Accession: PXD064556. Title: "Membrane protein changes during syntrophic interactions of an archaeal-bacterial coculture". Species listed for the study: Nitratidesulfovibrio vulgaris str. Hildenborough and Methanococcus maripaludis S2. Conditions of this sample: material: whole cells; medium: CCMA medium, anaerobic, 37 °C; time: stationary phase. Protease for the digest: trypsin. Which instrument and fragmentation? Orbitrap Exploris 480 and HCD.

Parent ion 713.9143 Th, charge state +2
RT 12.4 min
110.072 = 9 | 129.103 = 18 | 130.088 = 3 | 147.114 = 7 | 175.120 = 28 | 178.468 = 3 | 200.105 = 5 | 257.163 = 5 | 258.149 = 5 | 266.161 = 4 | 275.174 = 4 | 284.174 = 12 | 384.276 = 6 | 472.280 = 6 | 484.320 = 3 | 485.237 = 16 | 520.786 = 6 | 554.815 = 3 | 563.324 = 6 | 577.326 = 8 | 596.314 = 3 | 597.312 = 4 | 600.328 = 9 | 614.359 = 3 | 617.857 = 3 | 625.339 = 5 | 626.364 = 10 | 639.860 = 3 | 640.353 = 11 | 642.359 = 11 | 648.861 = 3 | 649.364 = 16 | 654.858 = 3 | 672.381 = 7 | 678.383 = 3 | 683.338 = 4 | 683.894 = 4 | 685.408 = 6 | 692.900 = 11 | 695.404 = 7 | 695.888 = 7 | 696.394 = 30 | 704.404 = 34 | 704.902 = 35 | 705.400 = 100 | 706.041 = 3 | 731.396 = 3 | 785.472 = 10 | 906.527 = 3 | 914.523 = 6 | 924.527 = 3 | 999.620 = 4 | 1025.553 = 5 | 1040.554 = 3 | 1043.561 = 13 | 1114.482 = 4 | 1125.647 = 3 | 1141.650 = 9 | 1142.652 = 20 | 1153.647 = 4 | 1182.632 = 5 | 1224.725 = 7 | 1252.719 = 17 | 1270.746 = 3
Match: KVREELGNNLVR
Match confidence: 99%
Modifications: none; Chemical formula: C60H107N21O19; Mass error: +6.2 ppm; Backbone bonds with an ion: 8 of 11; Order not fixed by the main ion series: K1-V2, G7-N9
Peak labels:
m/z 175.12: y1
m/z 257.16: y2-NH3
m/z 384.28: b3
m/z 520.79: b9²⁺
m/z 577.33: b10²⁺
m/z 600.33: y10²⁺
m/z 617.86: b11-H2O²⁺
m/z 625.34: b5-NH3
m/z 642.36: b5
m/z 672.38: y6
m/z 704.90: p-H2O²⁺
m/z 705.40: p-NH3²⁺
m/z 785.47: y7
m/z 914.52: y8
m/z 1025.55: y9-H2O
m/z 1040.55: b9
m/z 1043.56: y9
m/z 1125.65: a10
m/z 1153.65: b10
m/z 1182.63: y10-NH3
m/z 1224.73: a11
m/z 1252.72: b11